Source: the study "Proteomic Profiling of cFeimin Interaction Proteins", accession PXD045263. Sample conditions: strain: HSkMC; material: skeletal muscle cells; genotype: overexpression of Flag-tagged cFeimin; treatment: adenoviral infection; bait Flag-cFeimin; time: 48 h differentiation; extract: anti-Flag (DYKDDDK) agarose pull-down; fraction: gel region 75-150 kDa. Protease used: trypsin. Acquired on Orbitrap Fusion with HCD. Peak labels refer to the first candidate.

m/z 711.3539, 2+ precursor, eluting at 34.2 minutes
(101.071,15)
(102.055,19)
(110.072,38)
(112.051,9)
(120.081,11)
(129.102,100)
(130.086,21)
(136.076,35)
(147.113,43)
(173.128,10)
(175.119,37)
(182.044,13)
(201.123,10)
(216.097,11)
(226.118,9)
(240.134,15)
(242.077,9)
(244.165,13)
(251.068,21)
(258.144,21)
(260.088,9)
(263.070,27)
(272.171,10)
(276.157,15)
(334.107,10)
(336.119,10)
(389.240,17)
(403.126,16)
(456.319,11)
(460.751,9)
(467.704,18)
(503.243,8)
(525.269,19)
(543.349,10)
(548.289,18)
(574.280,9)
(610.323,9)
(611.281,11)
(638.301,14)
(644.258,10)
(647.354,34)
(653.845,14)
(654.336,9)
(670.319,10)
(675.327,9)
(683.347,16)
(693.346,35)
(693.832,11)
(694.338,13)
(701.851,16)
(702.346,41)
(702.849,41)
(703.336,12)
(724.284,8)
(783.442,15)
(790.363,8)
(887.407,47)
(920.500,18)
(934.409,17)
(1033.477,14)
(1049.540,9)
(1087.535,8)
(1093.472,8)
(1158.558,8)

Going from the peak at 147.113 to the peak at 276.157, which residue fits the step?
Difference 129.044, in line with glutamate (E) (residue mass 129.043).

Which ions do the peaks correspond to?
m/z 102.055: immonium E
m/z 110.072: immonium H
m/z 129.102: y1-H2O
m/z 130.086: y1-NH3
m/z 147.113: y1
m/z 242.077: b3-H2O
m/z 258.144: y2-H2O
m/z 260.088: b3
m/z 276.157: y2
m/z 389.240: y3
m/z 460.751: y8 2+
m/z 467.704: b9 2+
m/z 525.269: y9 2+
m/z 610.323: y11 2+
m/z 638.301: b12 2+
m/z 653.845: y12 2+
m/z 702.346: prec-H2O 2+
m/z 702.849: prec-NH3 2+
m/z 783.442: y7
m/z 920.500: y8
m/z 934.409: b9
m/z 1033.477: b10
m/z 1049.540: y9

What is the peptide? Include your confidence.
{"DSGLEHSAHVLEK": "near certain"}

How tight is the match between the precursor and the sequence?
-1.0 ppm, based on a calculated m/z of 711.3546.